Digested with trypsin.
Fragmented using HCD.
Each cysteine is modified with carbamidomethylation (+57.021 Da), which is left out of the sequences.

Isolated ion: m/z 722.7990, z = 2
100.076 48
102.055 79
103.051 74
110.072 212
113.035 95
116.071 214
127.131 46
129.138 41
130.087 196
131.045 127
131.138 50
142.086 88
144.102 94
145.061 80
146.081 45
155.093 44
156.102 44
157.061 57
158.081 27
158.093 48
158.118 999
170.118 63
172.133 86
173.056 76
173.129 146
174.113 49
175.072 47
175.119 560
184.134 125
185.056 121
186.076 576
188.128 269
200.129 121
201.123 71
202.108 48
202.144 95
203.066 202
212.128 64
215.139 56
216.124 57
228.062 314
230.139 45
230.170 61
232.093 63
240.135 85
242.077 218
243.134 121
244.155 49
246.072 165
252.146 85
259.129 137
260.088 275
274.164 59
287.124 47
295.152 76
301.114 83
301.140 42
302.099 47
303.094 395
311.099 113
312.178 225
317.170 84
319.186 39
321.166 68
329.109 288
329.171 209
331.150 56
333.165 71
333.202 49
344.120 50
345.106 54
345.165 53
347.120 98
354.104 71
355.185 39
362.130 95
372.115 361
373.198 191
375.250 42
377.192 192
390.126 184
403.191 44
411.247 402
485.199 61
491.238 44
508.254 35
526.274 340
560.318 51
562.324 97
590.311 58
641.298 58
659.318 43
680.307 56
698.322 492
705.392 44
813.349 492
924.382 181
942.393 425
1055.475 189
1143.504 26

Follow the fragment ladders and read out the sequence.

Precursor neutral mass is 1443.583 Da (m/z 722.7990, charge state 2+).

y ladder from the C-terminus, baseline water + proton = 19.018:
y1 175.119: +156.101 = R
y2 312.178: +137.059 = H
y3 411.247: +99.069 = V
y4 526.274: +115.027 = D
y5 641.298: +115.024 = D
y6 698.322: +57.024 = G
y7 813.349: +115.027 = D
y8 942.393: +129.044 = E
y9 1055.475: +113.082 = L/I
Gap from the last y ion to MH+: 389.12 = a stretch of undetermined residues

Series: b; read from: N-terminus; start: a proton (1.007):
b1 131.045: +130.038 = S with the terminal +43.01
b2 246.072: +115.027 = D
b3 303.094: +57.022 = G
b4 390.126: +87.032 = S

The spectrum is assigned to [Carbamyl]-SDGSLEDGDDVHR, calculated mass 1443.586 Da. These steps cannot tell L from I.

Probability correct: 99%
Marked peaks: 102.055 [immonium E]; 103.051 [a1]; 110.072 [immonium H]; 131.045 [b1]; 158.093 [y1-NH3]; 175.119 [y1]; 228.062 [b2-H2O]; 242.077 [int DGS-H2O]; 246.072 [b2]; 260.088 [int DGS]; 295.152 [y2-NH3]; 302.099 [int EDG]; 303.094 [b3]; 312.178 [y2]; 362.130 [a4]; 372.115 [b4-H2O]; 390.126 [b4]; 411.247 [y3]; 485.199 [b5-H2O]; 526.274 [y4]; 641.298 [y5]; 680.307 [y6-H2O]; 698.322 [y6]; 813.349 [y7]; 924.382 [y8-H2O]; 942.393 [y8]; 1055.475 [y9]